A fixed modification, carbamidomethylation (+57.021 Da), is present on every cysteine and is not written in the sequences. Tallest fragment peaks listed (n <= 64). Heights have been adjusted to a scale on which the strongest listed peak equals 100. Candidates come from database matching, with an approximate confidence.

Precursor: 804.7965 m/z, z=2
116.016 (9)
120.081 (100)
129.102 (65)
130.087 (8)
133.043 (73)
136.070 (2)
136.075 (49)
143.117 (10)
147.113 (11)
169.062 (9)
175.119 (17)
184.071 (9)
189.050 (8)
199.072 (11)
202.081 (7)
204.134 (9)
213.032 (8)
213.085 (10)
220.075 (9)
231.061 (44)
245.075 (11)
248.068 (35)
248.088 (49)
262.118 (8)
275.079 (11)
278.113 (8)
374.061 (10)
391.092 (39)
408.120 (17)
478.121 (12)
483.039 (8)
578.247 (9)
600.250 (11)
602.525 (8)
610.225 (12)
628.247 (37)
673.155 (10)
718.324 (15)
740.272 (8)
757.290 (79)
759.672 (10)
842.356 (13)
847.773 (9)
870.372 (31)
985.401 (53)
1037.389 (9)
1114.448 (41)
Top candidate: FNNDHEIDESCND (99%)
Formula: C63H89N19O29S
Precursor error: -0.6 ppm
Explained intensity: 64%
Source protein: Iron starvation induced protein (ISIP2B, B7G9B1)
Position in protein: 119-131
Organism: Phaeodactylum tricornutum
Measured neutral mass: 1607.578 Da
Peptide ends: one end was not made by the enzyme
Fragment ions: 120.081 imm(F); 133.043 imm(C(cam)); 220.075 int SC-CO; 231.061 y2-NH3; 245.075 int DE; 248.068 int SC; 248.088 y2; 262.118 b2; 275.079 int CN; 391.092 y3-NH3; 408.120 y3; 478.121 y4-NH3; 600.250 a5; 628.247 b5; 757.290 b6; 870.372 b7; 985.401 b8; 1114.448 b9

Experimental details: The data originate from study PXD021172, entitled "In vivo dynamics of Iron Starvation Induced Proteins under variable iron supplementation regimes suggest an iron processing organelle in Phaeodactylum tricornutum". Species sampled: Phaeodactylum tricornutum. Sample details: material: cells. Peptides were produced with trypsin as the protease. The experiment used Q Exactive Plus as its mass spectrometer.